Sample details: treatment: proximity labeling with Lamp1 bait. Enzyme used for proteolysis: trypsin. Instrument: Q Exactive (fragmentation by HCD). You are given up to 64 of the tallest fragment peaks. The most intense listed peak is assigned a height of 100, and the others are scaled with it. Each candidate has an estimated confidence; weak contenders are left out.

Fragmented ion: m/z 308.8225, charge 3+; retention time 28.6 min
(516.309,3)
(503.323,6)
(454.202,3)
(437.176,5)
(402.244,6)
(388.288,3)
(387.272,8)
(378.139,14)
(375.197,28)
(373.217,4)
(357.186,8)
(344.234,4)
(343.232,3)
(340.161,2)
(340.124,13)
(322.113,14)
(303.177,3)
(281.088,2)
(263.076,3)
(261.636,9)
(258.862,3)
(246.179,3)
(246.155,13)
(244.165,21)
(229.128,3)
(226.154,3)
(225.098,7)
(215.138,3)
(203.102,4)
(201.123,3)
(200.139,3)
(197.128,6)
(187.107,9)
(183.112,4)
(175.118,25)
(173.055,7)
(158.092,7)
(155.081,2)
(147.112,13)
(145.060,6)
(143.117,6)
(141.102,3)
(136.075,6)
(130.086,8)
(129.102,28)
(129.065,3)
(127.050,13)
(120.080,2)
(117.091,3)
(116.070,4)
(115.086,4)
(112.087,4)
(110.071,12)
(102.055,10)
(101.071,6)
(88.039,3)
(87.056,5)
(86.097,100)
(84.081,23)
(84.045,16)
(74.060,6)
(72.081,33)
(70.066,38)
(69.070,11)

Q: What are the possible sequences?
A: {"SHDPIEAR": "99%"}

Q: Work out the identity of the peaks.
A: imm. P 70.066 | imm. E-H2O 84.045 | imm. L/I 86.097 | imm. D 88.039 | imm. E 102.055 | imm. H 110.071 | imm. R-NH3 112.087 | y(1)-NH3 158.092 | y(1) 175.118 | b(2) 225.098 | y(2)-NH3 229.128 | y(2) 246.155 | b(3)-H2O 322.113 | b(3) 340.124 | y(3)-H2O 357.186 | y(3) 375.197 | b(4) 437.176

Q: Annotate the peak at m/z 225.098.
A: m/z 225.098 corresponds to b(2), i.e. the first 2 residues (SH), charge 1+.

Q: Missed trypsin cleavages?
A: It has none.

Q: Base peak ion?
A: m/z 86.097 is assigned as imm. L/I, that is, the immonium ion of leucine or isoleucine.